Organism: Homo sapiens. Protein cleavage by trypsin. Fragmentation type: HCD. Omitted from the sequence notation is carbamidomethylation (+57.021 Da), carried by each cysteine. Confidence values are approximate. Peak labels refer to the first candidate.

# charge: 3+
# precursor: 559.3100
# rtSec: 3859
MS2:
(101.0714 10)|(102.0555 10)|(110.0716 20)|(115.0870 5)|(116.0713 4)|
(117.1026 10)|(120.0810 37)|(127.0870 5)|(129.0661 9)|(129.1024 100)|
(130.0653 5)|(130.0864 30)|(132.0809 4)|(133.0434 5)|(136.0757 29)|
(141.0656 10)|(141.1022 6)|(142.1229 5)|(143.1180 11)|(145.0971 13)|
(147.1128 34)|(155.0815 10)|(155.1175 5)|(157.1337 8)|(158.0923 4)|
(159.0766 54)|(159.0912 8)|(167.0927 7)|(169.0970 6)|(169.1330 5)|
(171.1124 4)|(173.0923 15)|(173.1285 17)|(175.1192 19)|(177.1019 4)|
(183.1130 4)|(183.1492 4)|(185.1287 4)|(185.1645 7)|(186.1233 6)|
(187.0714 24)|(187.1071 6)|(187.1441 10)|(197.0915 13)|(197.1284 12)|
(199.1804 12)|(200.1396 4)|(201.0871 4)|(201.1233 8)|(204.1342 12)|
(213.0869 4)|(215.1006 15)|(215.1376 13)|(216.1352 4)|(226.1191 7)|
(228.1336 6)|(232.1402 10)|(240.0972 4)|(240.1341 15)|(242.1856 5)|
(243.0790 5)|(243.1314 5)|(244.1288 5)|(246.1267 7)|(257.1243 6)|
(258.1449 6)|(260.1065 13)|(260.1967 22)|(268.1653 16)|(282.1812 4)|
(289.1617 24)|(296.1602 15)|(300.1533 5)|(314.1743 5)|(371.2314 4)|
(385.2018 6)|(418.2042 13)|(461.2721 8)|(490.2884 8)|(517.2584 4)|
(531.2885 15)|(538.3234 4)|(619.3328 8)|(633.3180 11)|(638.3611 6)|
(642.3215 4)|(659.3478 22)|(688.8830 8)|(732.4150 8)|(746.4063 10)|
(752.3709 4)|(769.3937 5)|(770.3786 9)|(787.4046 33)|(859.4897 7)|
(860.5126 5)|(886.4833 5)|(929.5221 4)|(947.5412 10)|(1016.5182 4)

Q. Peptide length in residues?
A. 15 amino acid residues.

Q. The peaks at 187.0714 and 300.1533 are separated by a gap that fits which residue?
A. The gap equals 113.0819 and corresponds to leucine or isoleucine (L/I), which has a residue mass of 113.0841.

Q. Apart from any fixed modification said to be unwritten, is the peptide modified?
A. None.

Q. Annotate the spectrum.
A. immonium E at 102.0555; y1-H2O+ at 129.1024; y1-NH3+ at 130.0864; y1+ at 147.1128; a2+ at 159.0766; b2+ at 187.0714; y2-H2O+ at 242.1856; y2+ at 260.1967; b3+ at 300.1533; y3-H2O+ at 371.2314; y4+ at 490.2884; y9++ at 538.3234; y5+ at 619.3328; y11++ at 638.3611; y12++ at 688.8830; y6+ at 732.4150; y7+ at 860.5126; y8-H2O+ at 929.5221; y8+ at 947.5412

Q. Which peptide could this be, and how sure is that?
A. DALTAEKSKIETEIK
Match confidence: confident, 99%

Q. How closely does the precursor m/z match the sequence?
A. The calculated m/z comes out at 559.3086, for an error of +2.5 ppm.

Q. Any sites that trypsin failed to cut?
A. The peptide has 2, after K7 and K9.

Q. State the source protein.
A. Calcyclin-binding protein (CACYBP, Q9HB71), residues 27 to 41.

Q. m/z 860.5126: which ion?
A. The peak at m/z 860.5126 is the ion y7+, which here means the last 7 residues (KIETEIK), charge 1+.